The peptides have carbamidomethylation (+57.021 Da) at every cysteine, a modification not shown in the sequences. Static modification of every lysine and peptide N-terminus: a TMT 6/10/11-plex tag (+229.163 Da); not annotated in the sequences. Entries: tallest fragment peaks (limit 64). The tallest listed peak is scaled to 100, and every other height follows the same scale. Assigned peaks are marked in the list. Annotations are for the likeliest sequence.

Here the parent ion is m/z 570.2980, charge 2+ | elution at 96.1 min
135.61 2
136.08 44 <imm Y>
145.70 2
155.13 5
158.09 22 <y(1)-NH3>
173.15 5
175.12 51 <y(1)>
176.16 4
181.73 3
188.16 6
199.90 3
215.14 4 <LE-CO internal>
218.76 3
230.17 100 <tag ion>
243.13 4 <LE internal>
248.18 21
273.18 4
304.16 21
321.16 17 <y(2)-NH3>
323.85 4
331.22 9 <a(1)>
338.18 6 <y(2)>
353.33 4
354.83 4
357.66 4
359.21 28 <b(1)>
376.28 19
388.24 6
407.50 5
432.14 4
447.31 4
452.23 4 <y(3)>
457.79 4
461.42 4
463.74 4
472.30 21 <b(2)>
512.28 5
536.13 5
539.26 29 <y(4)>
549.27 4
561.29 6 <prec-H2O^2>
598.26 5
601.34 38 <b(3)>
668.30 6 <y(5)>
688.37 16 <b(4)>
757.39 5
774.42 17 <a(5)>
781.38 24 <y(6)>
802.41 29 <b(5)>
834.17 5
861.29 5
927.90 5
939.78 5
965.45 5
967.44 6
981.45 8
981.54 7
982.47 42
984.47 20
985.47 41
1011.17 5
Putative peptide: ELESNYR
Confidence: 99%
Modifications: only the fixed ones | Elemental formula: C46[13C]4H79N12[15N]O17 | Precursor mass error: -0.6 ppm | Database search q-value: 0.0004 | Source protein: Protein OS-9 (OS9, Q13438)

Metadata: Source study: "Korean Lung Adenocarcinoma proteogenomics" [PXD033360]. Material from Homo sapiens was analysed. Experimental condition: material: lung tissue; clinical group: never-smoker lung adenocarcinoma without EGFR or ALK alteration; extract: tryptic peptides, high-pH reversed-phase fraction, global proteome; fraction: 14. Protease for the digest: trypsin. Note that the data were acquired on Q Exactive with HCD fragmentation.